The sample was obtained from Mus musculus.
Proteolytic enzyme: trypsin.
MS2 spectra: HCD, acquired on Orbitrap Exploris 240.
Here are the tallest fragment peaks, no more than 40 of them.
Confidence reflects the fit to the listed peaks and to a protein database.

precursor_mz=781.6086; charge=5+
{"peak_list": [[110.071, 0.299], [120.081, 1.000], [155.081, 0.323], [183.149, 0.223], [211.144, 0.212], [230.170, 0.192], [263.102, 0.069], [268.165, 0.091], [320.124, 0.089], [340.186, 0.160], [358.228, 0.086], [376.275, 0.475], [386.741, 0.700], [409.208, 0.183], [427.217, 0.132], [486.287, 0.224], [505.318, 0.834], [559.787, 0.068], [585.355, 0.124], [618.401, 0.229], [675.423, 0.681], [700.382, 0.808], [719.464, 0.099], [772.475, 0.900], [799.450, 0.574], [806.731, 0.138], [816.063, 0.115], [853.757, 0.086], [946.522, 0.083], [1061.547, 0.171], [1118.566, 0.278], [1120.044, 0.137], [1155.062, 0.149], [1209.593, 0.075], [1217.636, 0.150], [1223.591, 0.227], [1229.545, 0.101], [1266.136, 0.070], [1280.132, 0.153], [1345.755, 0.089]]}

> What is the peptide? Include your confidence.
#1 (tmt)-QQVDVFDGVLVC(cam)TGHHTDAHLPLESFPGIEK(tmt)	very strong

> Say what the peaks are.
y1 376.275
y2 505.318
y3 618.401
y4 675.423
y5 772.475
y5++ 386.741
y10 1345.755
b1 358.228
b2 486.287
b3 585.355
b4 700.382
b5 799.450
b6 946.522
b7 1061.547
b8 1118.566
b9 1217.636
b19++ 1155.062
b20++ 1223.591
b20+++ 816.063
b21++ 1280.132
b21+++ 853.757
int PG 155.081
int LP-CO 183.149
int LP 211.144
int FD 263.102
int PGI 268.165
int FDG 320.124
int PLE 340.186
int PLES 427.217
imm H 110.071
imm F 120.081
tag ion 230.170